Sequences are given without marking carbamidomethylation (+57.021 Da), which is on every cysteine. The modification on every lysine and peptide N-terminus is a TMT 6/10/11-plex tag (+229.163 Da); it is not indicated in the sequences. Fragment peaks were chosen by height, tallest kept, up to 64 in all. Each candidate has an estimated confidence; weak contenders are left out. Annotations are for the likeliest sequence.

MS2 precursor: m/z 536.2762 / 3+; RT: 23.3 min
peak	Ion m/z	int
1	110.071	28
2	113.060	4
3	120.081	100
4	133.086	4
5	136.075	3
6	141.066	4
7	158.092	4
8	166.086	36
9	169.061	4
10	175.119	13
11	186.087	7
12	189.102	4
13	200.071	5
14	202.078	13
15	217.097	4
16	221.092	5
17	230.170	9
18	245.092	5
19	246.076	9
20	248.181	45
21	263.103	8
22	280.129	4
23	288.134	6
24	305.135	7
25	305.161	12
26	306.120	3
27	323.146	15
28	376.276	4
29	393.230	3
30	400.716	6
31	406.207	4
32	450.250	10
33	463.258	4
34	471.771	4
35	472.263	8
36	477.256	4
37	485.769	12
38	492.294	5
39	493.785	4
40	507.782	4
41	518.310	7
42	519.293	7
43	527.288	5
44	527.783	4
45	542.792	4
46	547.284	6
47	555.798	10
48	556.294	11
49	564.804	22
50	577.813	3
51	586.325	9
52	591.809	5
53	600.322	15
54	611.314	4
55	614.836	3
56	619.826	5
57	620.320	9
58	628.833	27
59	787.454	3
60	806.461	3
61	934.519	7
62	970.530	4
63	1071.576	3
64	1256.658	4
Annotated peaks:
166.086 y1 +F
280.129 y2 +N
400.716 b5^2
450.250 b6^2 +V
970.530 b7 +A
485.769 b7^2
1071.576 b8 +T
564.804 b9^2 +G
600.322 b10^2 +A
1256.658 b11 +G
628.833 b11^2
263.103 y2-NH3
477.256 b7-NH3^2
527.288 b8-H2O^2
527.783 b8-NH3^2
555.798 b9-H2O^2
556.294 b9-NH3^2
591.809 b10-NH3^2
619.826 b11-H2O^2
620.320 b11-NH3^2
158.092 int AN-CO
186.087 int AN
110.071 immonium H
120.081 immonium F
230.170 intact tag
Potential peptides:
- ANHFTVATGAGANF, near certain, 99%
Precursor mass error: -2.2 ppm
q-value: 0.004
From protein: OmpA family protein (EU348_11990, A0A411DNB2)
Residues: 176-189
Measured neutral mass: 1605.807 Da
Order not shown by the fragments: A1-T5

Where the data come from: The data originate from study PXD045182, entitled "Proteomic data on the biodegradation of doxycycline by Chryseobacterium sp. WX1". The sample analysed here came from Chryseobacterium sp. P567. Sample details: strain: WX1; material: cells; time: 24 h; medium: doxycycline degradation medium. The digesting enzyme was trypsin. Recorded with HCD fragmentation (instrument: Orbitrap Exploris 480).